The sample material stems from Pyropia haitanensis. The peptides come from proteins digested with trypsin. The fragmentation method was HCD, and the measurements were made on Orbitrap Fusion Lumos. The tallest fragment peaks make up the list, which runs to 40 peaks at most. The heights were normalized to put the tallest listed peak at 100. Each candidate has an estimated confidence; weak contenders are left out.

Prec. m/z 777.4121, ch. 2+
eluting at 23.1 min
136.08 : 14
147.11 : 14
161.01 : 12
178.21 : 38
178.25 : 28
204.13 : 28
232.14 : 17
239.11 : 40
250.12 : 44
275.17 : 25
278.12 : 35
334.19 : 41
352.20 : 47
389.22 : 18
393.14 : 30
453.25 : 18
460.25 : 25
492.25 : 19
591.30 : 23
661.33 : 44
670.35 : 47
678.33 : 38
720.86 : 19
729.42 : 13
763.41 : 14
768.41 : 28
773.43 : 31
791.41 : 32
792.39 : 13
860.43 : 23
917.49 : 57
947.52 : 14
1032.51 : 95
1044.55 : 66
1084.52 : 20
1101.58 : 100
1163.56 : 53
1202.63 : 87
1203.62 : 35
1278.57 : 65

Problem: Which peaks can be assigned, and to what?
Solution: 147.11 y1, 204.13 y2, 275.17 y3, 389.22 y4, 460.25 y5, 591.30 y6, 678.33 y7, 791.41 y8, 1044.55 y11, 1101.58 y12, 1202.63 y13, 670.35 y14 2+, 720.86 y15 2+, 352.20 b3, 453.25 b4, 763.41 b8, 661.33 y14-H2O 2+, 334.19 b3-H2O, 492.25 b5-H2O, 768.41 p-H2O 2+, 239.11 int TH

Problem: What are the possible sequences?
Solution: LTHTGPGVLSMANAGK (secure)